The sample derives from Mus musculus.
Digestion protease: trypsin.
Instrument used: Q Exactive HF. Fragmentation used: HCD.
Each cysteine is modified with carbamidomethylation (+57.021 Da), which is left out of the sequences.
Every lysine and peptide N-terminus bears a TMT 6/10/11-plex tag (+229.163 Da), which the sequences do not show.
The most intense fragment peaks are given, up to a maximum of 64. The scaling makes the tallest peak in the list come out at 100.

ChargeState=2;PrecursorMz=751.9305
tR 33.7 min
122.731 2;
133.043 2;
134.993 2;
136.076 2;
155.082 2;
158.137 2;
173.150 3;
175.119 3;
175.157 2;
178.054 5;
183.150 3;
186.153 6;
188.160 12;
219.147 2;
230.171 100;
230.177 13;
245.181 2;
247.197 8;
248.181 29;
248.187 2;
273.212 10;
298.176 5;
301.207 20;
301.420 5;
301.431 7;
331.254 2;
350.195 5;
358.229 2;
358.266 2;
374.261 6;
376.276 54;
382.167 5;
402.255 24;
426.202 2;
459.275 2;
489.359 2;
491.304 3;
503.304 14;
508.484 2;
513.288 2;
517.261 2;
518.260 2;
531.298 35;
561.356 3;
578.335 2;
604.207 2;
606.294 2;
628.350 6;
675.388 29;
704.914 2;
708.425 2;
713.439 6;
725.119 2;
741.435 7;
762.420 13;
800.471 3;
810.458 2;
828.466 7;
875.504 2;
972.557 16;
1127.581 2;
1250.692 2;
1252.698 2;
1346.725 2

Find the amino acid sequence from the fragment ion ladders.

Taking the precursor at m/z 751.9305 with its charge of 2+, we get a neutral mass of 1501.846 Da.

y fragments, read from the C-terminus, starting with one water and one proton (19.018):
y1 376.276: +357.258 = K(+229.16)
y2 491.304: +115.028 = D
y3 578.335: +87.031 = S
y4 675.388: +97.053 = P
y5 762.420: +87.032 = S
y6 875.504: +113.084 = L/I
y7 972.557: +97.053 = P
Intact peptide (MH+) less the final y ion: 530.30 = a gap that this step does not resolve

b ladder (N-terminus first), start = proton (1.007):
b1 301.207: +300.200 = A with the terminal +229.16
b2 402.255: +101.048 = T
b3 531.298: +129.043 = E
b4 628.350: +97.052 = P
b5 741.435: +113.085 = L/I
b6 828.466: +87.031 = S
b 1127.581: +299.115 = a gap that this step does not resolve
How far from the last b ion to MH+ minus water? 357.26 = K(+229.16)

The matched peptide reads ATEPLSPSDK and has a calculated mass of 1501.839 Da. Note that the steps do not separate L from I.

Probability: 99%
Fragment assignments:
y1	376.276
y2	491.304
y3	578.335
y4	675.388
y5	762.420
y6	875.504
y7	972.557
b1	301.207
b2	402.255
b3	531.298
b4	628.350
b5	741.435
b6	828.466
b9	1127.581
y1-H2O	358.266
b3-H2O	513.288
b6-H2O	810.458
a1	273.212
a2	374.261
a3	503.304
a5	713.439
a6	800.471
int PLS	298.176
whole tag	230.171